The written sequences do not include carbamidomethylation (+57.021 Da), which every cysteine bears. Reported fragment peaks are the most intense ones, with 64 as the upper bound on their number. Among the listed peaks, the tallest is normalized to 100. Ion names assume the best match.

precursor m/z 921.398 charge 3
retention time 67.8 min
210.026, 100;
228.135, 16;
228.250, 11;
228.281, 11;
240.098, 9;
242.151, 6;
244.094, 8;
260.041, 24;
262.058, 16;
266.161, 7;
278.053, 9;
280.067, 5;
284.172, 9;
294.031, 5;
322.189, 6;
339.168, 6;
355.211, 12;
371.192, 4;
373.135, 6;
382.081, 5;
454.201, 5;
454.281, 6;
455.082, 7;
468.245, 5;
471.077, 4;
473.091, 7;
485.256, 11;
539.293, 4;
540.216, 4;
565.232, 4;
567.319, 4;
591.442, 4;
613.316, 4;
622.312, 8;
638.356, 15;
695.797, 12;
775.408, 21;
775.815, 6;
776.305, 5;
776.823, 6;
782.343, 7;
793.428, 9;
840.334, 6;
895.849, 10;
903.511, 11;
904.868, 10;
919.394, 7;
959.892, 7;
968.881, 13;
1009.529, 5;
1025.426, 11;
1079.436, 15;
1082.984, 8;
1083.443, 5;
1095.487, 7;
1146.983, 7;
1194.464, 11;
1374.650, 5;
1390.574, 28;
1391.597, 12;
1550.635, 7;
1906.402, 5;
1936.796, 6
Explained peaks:
- 322.189: y2 +FR
- 485.256: y3 +Y
- 622.312: y4 +H
- 782.343: y5 +C
- 919.394: y6 +H
- 1079.436: y7 +C
- 540.216: y7(2+)
- 1194.464: y8 +D
- 1390.574: y10 +PV
- 695.797: y10(2+)
- 775.815: y11(2+) +C
- 840.334: y12(2+) +E
- 968.881: y14(2+) +EQ
- 1025.426: y15(2+) +L
- 228.135: b2 +LN
- 895.849: y13-NH3(2+)
- 454.201: b4-NH3
- 371.192: internal LEQ
- 373.135: internal NEE
Possible sequences:
#1 LNNEELLEQECPVDCHCHYFR 99%
Molecular formula: C116H172N34O39S3; Bonds covered: 13 of 20; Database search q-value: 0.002; Protein match: Leucine-rich repeat-containing protein 15-like (LOC112455879, A0A6J1PXB3); Order not fixed by the main ion series: L1-N2, N3-L6, E8-Q9, P12-V13, F20-R21

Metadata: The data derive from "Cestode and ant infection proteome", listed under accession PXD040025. Sampled organism(s): Temnothorax nylanderi. The peptides come from proteins digested with trypsin. The spectra come from Q Exactive HF, and fragmentation was by HCD.